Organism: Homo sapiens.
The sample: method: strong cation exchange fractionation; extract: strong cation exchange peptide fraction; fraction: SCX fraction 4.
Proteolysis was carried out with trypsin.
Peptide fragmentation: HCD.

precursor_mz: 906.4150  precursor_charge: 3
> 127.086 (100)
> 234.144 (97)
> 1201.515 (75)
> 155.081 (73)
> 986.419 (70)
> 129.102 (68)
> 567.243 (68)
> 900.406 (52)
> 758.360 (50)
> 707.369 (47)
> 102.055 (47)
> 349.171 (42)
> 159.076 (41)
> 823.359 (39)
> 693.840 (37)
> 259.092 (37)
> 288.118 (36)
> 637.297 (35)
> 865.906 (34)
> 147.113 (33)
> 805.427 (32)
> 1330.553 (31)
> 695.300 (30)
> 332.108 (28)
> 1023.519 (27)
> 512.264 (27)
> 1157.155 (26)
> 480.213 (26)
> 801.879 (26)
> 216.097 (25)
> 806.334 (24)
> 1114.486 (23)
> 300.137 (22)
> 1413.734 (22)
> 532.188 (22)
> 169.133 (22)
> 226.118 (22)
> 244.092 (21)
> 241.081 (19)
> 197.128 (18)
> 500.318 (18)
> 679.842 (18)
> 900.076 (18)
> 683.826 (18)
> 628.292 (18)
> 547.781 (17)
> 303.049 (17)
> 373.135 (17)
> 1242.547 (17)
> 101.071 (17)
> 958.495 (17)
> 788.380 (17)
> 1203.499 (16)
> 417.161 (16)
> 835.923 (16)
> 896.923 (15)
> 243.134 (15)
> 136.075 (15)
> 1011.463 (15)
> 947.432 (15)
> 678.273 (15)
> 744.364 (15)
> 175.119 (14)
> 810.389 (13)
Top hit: TGEEDKKINEELESQYQQSMDSK with an M+1 precursor - 0.90
Modified residues: none
Formula: C111H178N30O47S
Calculated monoisotopic mass: 2715.2181 Da
Explained intensity: 65%
Bond coverage: 17 of 22
Source protein: Small acidic protein (SMAP, O00193)
Peaks accounted for:
imm. Q 101.071
imm. E 102.055
y(1)-H2O 129.102
imm. Y 136.075
y(1) 147.113
b(2) 159.076
int SQ 216.097
y(2) 234.144
int EE-H2O 241.081
int EL 243.134
int NE 244.092
int EE 259.092
b(3) 288.118
y(3) 349.171
int NEE 373.135
b(4) 417.161
y(4) 480.213
b(5) 532.188
y(5) 567.243
b(11)-H2O 2+ 628.292
b(11) 2+ 637.297
y(6)-NH3 678.273
b(12) 2+ 693.840
y(6) 695.300
b(13) 2+ 758.360
b(7) 788.380
b(14) 2+ 801.879
y(7)-NH3 806.334
y(7) 823.359
b(15) 2+ 865.906
parent-H2O 3+ 900.076
parent-NH3 3+ 900.406
b(16) 2+ 947.432
y(8) 986.419
b(17) 2+ 1011.463
y(9) 1114.486
y(10) 1201.515
y(11) 1330.553